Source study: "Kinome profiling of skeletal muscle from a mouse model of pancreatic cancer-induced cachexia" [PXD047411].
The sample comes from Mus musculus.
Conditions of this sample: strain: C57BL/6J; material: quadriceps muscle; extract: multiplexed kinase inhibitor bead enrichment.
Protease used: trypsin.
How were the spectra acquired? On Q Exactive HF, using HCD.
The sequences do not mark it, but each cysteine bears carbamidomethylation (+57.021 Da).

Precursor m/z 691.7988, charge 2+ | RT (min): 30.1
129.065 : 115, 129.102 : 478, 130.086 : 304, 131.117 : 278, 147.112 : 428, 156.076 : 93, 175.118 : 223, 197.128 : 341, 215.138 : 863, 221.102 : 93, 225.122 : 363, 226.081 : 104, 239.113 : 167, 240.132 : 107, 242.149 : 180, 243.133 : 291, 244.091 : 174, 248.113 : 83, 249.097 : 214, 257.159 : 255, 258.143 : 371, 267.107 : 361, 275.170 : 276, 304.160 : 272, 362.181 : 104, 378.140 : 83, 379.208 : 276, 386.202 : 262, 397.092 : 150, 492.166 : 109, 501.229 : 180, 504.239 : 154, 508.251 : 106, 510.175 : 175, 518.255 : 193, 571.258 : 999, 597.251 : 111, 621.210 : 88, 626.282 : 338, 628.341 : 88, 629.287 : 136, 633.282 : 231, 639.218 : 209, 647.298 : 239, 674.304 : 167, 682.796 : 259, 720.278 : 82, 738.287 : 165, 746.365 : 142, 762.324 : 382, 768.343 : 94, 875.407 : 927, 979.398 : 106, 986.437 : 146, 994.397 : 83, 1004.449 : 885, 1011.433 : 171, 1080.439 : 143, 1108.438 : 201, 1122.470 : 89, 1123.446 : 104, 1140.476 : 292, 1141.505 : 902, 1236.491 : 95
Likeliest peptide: ELENEVENEQK plus a sodium ion in place of a proton (+21.982 Da), site not determined
Match confidence: 90%
Neutral mass: 1381.583 Da
Ions assigned:
| m/z | ion |
|---|---|
| 129.102 | y1-H2O |
| 130.086 | y1-NH3 |
| 147.112 | y1 |
| 215.138 | a2 |
| 225.122 | b2-H2O |
| 243.133 | b2 |
| 257.159 | y2-H2O |
| 258.143 | y2-NH3 |
| 275.170 | y2 |
| 386.202 | y3-H2O |
| 501.229 | y4-NH3 |
| 518.255 | y4 |
| 629.287 | y5-H2O |
| 647.298 | y5 |
| 682.796 | prec-H2O++ |
| 746.365 | y6 |
| 979.398 | b8 |
| 994.397 | y8-NH3 |
| 1011.433 | y8 |
| 1080.439 | a9 |
| 1108.438 | b9 |
| 1122.470 | y9-H2O |
| 1123.446 | y9-NH3 |
| 1140.476 | y9 |
| 1236.491 | b10 |